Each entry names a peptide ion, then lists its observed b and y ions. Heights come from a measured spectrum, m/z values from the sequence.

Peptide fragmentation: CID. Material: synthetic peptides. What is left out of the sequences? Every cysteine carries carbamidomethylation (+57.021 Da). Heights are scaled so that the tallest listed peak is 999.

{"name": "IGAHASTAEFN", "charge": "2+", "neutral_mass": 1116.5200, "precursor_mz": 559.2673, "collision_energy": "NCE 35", "peakList": {"171.11": [10, "b(2)"],"280.13": [370, "y(2)"],"355.19": [40, "b(8)++"],"379.21": [40, "b(4)"],"409.17": [60, "y(3)"],"419.71": [140, "b(9)++"],"450.25": [60, "b(5)"],"474.21": [20, "y(9)++"],"480.21": [40, "y(4)"],"493.24": [509, "b(10)++"],"502.73": [50, "y(10)++"],"537.28": [140, "b(6)"],"581.26": [30, "y(5)"],"638.33": [70, "b(7)"],"668.29": [40, "y(6)"],"709.36": [250, "b(8)"],"739.33": [30, "y(7)"],"838.41": [999, "b(9)"],"876.38": [10, "y(8)"],"985.47": [769, "b(10)"]}}

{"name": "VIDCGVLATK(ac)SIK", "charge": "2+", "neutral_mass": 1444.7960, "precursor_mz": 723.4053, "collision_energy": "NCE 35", "peakList": {"260.20": [60, "y(2)"],"328.19": [50, "b(3)"],"345.21": [30, "y(6)++"],"347.23": [180, "y(3)"],"488.22": [90, "b(4)"],"517.33": [340, "y(4)"],"545.24": [140, "b(5)"],"559.82": [170, "y(10)++"],"593.81": [30, "b(11)++"],"617.33": [380, "y(11)++"],"618.38": [729, "y(5)"],"644.31": [509, "b(6)"],"650.35": [90, "b(12)++"],"673.87": [110, "y(12)++"],"689.42": [669, "y(6)"],"757.39": [290, "b(7)"],"802.50": [999, "y(7)"],"828.43": [310, "b(8)"],"901.57": [140, "y(8)"],"929.48": [130, "b(9)"],"958.59": [320, "y(9)"],"1099.58": [150, "b(10)"],"1118.62": [170, "y(10)"],"1186.61": [70, "b(11)"],"1233.65": [440, "y(11)"],"1299.70": [90, "b(12)"],"1346.73": [10, "y(12)"]}}

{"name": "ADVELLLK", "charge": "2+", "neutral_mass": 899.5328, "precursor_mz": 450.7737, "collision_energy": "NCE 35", "peakList": {"147.11": [70, "y(1)"],"187.07": [310, "b(2)"],"243.69": [50, "y(4)++"],"260.20": [170, "y(2)"],"286.14": [150, "b(3)"],"357.74": [190, "y(6)++"],"373.28": [140, "y(3)"],"415.18": [130, "b(4)"],"486.36": [240, "y(4)"],"528.27": [80, "b(5)"],"615.41": [609, "y(5)"],"641.35": [170, "b(6)"],"714.48": [999, "y(6)"],"754.43": [160, "b(7)"],"829.50": [70, "y(7)"]}}

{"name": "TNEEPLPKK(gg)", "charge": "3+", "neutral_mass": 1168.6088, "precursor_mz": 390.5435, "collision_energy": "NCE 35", "peakList": {"216.10": [340, "b(2)"],"243.66": [250, "y(3)++"],"261.16": [40, "y(1)"],"300.20": [20, "y(4)++"],"345.14": [90, "b(3)"],"348.72": [609, "y(5)++"],"413.25": [50, "y(6)++"],"455.24": [30, "b(8)++"],"474.18": [100, "b(4)"],"477.77": [290, "y(7)++"],"486.30": [999, "y(3)"],"534.79": [130, "y(8)++"],"571.24": [360, "b(5)"],"599.39": [20, "y(4)"],"684.32": [40, "b(6)"],"696.44": [200, "y(5)"]}}

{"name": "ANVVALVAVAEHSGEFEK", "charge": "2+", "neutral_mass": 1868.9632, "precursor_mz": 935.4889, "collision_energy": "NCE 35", "peakList": {"285.16": [28, "b(3)"],"384.22": [83, "b(4)"],"423.22": [139, "y(3)"],"455.26": [83, "b(5)"],"552.27": [111, "y(4)"],"568.35": [166, "b(6)"],"587.83": [28, "b(12)++"],"602.29": [83, "y(11)++"],"609.29": [111, "y(5)"],"651.82": [111, "y(12)++"],"667.41": [111, "b(7)"],"696.32": [416, "y(6)"],"708.36": [55, "y(13)++"],"724.38": [111, "b(15)++"],"738.45": [250, "b(8)"],"743.88": [139, "y(14)++"],"793.41": [194, "y(15)++"],"797.91": [55, "b(16)++"],"833.38": [416, "y(7)"],"837.52": [222, "b(9)"],"842.95": [194, "y(16)++"],"862.44": [166, "b(17)++"],"899.97": [139, "y(17)++"],"908.56": [333, "b(10)"],"962.42": [305, "y(8)"],"1033.46": [721, "y(9)"],"1037.60": [83, "b(11)"],"1132.53": [583, "y(10)"],"1174.66": [194, "b(12)"],"1203.56": [999, "y(11)"],"1261.69": [83, "b(13)"],"1302.63": [500, "y(12)"],"1318.71": [55, "b(14)"],"1415.72": [222, "y(13)"],"1447.75": [250, "b(15)"],"1486.75": [222, "y(14)"],"1594.82": [83, "b(16)"],"1723.86": [194, "b(17)"]}}